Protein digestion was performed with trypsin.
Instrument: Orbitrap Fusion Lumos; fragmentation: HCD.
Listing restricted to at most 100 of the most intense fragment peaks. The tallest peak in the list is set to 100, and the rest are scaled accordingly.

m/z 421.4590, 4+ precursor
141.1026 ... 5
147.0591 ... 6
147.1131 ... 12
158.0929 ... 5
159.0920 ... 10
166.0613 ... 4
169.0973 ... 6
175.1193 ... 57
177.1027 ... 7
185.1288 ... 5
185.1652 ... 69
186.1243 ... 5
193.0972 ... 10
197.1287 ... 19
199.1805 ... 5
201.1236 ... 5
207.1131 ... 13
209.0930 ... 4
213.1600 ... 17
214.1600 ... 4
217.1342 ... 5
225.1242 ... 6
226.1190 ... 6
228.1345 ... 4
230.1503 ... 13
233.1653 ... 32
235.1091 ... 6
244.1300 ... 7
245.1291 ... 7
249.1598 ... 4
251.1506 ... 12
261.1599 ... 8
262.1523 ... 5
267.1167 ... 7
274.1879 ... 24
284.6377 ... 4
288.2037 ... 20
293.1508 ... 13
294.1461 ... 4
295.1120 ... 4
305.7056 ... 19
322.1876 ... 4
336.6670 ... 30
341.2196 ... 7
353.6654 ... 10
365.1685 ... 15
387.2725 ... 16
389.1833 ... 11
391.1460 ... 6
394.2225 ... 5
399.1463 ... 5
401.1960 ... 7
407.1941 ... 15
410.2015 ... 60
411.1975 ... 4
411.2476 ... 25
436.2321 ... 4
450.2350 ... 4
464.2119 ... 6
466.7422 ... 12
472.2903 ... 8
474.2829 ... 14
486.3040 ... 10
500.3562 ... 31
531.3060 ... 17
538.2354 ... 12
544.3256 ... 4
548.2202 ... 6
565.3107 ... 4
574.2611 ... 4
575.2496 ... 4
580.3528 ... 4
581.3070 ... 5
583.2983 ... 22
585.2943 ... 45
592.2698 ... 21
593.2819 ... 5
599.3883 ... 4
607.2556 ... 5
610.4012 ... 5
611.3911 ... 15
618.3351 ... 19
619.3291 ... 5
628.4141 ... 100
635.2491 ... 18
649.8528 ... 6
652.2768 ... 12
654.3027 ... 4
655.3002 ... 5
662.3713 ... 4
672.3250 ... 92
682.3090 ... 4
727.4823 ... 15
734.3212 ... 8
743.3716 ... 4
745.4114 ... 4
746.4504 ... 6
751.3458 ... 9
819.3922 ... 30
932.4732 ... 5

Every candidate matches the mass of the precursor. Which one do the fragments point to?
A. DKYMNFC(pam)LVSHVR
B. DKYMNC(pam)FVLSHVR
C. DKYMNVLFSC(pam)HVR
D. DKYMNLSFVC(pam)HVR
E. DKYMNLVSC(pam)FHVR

Select C (DKYMNVLFSC(pam)HVR). Ion matches (b and y): 8 for A, 8 for B, 16 for C, 9 for D and 9 for E.

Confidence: fairly confident, 90%
Identified fragments: 175.1193 is y1 | 274.1879 is y2 | 411.2476 is y3 | 585.2943 is y4 | 293.1508 is y4²⁺ | 672.3250 is y5 | 336.6670 is y5²⁺ | 819.3922 is y6 | 410.2015 is y6²⁺ | 932.4732 is y7 | 466.7422 is y7²⁺ | 244.1300 is b2 | 407.1941 is b3 | 538.2354 is b4 | 652.2768 is b5 | 751.3458 is b6 | 158.0929 is y1-NH3 | 394.2225 is y3-NH3 | 284.6377 is y4-NH3²⁺ | 655.3002 is y5-NH3 | 401.1960 is y6-H2O²⁺ | 226.1190 is b2-H2O | 389.1833 is b3-H2O | 635.2491 is b5-NH3 | 734.3212 is b6-NH3 | 399.1463 is internal SC(pam)H